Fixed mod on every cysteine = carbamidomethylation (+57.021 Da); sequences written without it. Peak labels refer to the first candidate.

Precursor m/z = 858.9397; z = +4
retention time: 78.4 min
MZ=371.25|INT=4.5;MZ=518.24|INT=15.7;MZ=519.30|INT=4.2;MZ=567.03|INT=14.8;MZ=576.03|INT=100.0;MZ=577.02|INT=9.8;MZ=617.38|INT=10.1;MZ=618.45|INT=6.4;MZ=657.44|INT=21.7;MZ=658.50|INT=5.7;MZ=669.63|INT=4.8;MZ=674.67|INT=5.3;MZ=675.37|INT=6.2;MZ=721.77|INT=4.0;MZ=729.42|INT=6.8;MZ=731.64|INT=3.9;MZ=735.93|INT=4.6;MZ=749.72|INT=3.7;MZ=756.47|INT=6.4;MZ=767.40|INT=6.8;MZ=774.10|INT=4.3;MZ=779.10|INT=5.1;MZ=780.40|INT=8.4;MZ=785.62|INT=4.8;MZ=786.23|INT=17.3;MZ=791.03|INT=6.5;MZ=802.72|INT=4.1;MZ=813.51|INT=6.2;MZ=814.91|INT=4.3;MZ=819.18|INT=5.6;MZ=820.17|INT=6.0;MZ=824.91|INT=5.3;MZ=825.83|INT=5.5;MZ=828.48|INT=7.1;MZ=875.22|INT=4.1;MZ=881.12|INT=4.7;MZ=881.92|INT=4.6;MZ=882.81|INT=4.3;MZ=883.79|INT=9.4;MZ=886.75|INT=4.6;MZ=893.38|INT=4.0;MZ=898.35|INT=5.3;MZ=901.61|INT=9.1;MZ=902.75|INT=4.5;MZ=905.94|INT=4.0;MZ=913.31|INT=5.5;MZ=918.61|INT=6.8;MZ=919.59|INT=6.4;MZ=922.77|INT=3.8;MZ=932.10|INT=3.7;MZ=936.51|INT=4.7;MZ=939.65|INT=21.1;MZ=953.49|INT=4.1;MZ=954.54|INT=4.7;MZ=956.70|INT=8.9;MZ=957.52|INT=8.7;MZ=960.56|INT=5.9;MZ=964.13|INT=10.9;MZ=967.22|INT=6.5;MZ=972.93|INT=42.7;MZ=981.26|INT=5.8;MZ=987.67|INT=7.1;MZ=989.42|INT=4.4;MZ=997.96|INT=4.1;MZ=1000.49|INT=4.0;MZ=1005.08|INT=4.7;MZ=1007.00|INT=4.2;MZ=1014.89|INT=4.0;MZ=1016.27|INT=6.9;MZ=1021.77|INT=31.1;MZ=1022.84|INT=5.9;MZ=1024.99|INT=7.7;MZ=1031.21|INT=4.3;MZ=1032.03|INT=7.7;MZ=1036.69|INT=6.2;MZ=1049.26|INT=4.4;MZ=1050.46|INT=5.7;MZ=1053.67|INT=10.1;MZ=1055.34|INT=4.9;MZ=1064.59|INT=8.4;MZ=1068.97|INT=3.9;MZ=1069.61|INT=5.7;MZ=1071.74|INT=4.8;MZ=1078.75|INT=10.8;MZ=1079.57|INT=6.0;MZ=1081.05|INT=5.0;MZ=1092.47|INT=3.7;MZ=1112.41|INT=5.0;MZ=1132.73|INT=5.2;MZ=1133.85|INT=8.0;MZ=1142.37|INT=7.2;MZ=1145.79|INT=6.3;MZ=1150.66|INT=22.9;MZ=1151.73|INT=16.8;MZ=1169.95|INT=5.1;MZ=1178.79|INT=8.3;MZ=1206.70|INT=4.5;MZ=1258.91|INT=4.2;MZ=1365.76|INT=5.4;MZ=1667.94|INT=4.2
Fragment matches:
  657.44 y7
  756.47 y8 +V
  956.70 y10 +TV
  1053.67 y11 +P
  1150.66 y12 +P
  576.03 y12++
  913.31 y18++
  786.23 y23+++
  972.93 y27+++
  1021.77 y28+++ +F
  1064.59 y29+++ +Q
  371.25 b3 +(fo)-TIQ
  518.24 b4 +F
  617.38 b5 +V
  918.61 b7 +DW
  1132.73 y12-H2O
  901.61 b7-NH3 or y25+++
  519.30 b4 M+1
  658.50 y7 M+1
  1151.73 y12 M+1
ID: (fo)-TIQFVDWCPTGFKVGINYQPPTVVPGGDLAK
Probability correct: 75%
Other possibilities: T(fo)IQFVDWCPTGFKVGINYQPPTVVPGGDLAK (5%); something unlisted (20%)

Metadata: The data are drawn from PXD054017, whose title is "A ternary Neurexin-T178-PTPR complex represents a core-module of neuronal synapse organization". Organisms in this study: Mus musculus and Rattus norvegicus. Multi-epitope affinity purifications with many antibodies against synaptic proteins, using solubilized mouse brain membranes, were analysed by label-free MS to map trans-synaptic protein networks; IgG and target-knockout APs serve as negative controls. Knockdown of the tetraspanin T178B in cultured neurons tested its role in the Neurexin-T178-PTPR core module. Recorded for this sample: material: brain membrane fraction; treatment: affinity purification with anti-RTN4R; method: Orbitrap Elite, CID top10. Proteolysis was carried out with trypsin. Fragments were measured at unit resolution, so match them within 0.5 m/z.